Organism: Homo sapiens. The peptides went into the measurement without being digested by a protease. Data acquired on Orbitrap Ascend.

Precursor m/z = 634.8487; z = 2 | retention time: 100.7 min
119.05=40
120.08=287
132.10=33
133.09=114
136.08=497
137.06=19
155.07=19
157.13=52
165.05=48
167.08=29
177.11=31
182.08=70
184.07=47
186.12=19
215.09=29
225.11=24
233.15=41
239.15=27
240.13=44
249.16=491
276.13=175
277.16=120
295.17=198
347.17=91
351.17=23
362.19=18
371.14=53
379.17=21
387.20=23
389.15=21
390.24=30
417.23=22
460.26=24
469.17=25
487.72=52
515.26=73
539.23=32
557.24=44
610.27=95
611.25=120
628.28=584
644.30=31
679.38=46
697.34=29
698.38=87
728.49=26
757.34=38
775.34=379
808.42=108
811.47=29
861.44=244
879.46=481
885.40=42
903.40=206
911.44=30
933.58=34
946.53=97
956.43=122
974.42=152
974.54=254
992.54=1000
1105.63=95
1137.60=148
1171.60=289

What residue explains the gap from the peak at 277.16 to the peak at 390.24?
With a residue mass of 113.08, leucine or isoleucine (L/I) matches the gap of 113.08.

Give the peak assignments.
132.10 is y1 | 295.17 is y2 | 679.38 is y5 | 808.42 is y6 | 879.46 is y7 | 992.54 is y8 | 1105.63 is y9 | 277.16 is b2 | 390.24 is b3 | 861.44 is b7 | 1137.60 is b9 | 249.16 is a2 | 136.08 is imm. Y

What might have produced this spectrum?
YLLAERDLYL 99%

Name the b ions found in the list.
b2, b3, b7 and b9.

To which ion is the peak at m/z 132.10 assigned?
m/z 132.10 is identified as y1, representing the last residue (L), charge 1+.